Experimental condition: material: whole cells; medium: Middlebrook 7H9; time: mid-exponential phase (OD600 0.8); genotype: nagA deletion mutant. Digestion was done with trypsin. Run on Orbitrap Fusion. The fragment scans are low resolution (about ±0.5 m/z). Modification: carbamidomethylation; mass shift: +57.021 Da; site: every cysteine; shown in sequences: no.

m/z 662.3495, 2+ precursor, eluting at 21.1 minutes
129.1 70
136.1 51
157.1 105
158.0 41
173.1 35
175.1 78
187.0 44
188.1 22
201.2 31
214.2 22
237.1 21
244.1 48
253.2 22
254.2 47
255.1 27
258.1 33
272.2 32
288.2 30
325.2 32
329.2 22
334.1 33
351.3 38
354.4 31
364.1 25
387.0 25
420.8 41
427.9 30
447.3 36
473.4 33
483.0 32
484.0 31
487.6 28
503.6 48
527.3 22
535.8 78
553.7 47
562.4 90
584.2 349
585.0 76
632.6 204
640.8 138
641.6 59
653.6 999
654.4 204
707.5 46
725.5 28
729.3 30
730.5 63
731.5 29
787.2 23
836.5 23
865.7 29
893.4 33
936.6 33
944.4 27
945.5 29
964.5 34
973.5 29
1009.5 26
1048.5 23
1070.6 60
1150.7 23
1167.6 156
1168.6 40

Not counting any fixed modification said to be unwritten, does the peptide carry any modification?
No, there is none to report.

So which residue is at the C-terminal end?
R = arginine.

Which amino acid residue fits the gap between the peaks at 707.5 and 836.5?
A difference of 129.0 is observed; it matches glutamate (E), residue mass 129.0.

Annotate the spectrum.
immonium Y (136.1), y1-H2O (157.1), y1 (175.1), y2-H2O (214.2), b2-NH3 (237.1), b2 (254.2), b3 (351.3), y9(2+) (535.8), y10(2+) (584.2), prec-H2O(2+) (653.6), y6 (707.5), b6 (730.5), b6+i (731.5), y7 (836.5), a8 (936.6), b8 (964.5), y8 (973.5), y9 (1070.6), y10-NH3 (1150.7), y10 (1167.6), y10+i (1168.6)

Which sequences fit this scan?
RPPHELYAQGR
Confidence: high, 99%